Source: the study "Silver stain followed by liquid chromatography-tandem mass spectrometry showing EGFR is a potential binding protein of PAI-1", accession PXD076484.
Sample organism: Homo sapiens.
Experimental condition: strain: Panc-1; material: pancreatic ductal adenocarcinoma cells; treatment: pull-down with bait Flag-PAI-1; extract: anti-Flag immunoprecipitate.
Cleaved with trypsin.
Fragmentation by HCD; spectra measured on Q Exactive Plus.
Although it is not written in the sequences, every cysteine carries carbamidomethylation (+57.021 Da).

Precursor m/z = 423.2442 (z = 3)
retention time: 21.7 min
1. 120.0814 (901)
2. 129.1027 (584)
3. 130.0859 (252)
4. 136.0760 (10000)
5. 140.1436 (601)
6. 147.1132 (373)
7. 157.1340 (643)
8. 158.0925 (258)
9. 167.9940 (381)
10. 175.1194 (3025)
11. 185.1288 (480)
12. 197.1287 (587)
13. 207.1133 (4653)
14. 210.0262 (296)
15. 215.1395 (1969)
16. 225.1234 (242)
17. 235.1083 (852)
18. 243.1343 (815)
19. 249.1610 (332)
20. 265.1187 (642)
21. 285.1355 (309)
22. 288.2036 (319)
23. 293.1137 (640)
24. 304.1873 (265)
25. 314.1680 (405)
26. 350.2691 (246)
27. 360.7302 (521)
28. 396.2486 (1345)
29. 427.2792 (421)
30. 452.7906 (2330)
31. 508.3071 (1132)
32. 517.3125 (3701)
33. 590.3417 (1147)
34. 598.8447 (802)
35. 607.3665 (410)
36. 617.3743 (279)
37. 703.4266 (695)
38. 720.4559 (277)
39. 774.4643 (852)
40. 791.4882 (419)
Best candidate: AYELALYLRR
ID confidence: 0.99
Formula: C59H94N16O15
Precursor mass error: +1.8 ppm
Cleavages seen: 7 of 9
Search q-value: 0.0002
From protein: Isoform IIb of Profilin-2 (PFN2, P35080-2)
Organism: Homo sapiens
Neutral mass: 1266.711 Da
Fragment assignments: 175.12 y1 | 607.37 y4 | 304.19 y4++ | 720.46 y5 | 360.73 y5++ | 791.49 y6 | 396.25 y6++ | 452.79 y7++ | 517.31 y8++ | 598.84 y9++ | 235.11 b2 | 158.09 y1-NH3 | 427.28 y3-NH3 | 590.34 y4-NH3 | 703.43 y5-NH3 | 774.46 y6-NH3 | 508.31 y8-H2O++ | 207.11 a2 | 157.13 internal LA-CO | 185.13 internal LA | 215.14 internal EL-CO | 225.12 internal EL-H2O | 243.13 internal EL | 265.12 internal YE-CO | 293.11 internal YE | 136.08 Y immonium